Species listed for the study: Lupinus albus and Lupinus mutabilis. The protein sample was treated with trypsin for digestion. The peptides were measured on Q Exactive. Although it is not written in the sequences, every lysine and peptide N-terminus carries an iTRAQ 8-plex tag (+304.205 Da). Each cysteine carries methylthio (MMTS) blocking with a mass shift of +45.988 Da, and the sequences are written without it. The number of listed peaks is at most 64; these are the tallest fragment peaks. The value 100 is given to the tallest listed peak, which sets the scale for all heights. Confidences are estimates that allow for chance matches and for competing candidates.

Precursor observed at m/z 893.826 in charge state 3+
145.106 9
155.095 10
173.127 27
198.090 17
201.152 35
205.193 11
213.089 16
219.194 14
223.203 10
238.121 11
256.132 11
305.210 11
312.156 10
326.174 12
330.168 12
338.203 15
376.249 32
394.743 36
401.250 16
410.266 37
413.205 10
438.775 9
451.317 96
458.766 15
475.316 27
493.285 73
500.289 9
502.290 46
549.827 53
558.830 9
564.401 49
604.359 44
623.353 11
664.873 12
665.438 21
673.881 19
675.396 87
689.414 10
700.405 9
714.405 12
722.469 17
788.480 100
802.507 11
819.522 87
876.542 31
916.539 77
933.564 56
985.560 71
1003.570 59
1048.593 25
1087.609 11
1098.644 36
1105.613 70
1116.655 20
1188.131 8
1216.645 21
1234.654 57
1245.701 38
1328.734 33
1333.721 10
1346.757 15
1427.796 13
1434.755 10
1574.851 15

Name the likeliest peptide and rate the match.
1. AVEAIQSIETVEGN[+0.9840]GGPGTIK (confident, 99%)

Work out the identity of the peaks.
y1	451.317
y2	564.401
y4	722.469
y5	819.522
y5 2+	410.266
y6	876.542
y6 2+	438.775
y7	933.564
y8	1048.593
y9	1105.613
y10	1234.654
y11	1333.721
b1	376.249
b2	475.316
b3	604.359
b4	675.396
b5	788.480
b6	916.539
b7	1003.570
b8	1116.655
b9	1245.701
b12	1574.851
y9-H2O	1087.609
y10-H2O	1216.645
b7-H2O	985.560
b8-H2O	1098.644
b10-H2O	1328.734
b11-H2O	1427.796
internal SIE-H2O	312.156
internal SIE	330.168
intact tag	305.210

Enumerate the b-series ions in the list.
b1, b2, b3, b4, b5, b6, b7, b8, b9 and b12.

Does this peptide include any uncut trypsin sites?
No, none.

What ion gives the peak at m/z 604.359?
The peak at m/z 604.359 belongs to b3, i.e. the first 3 residues (AVE), charge 1+.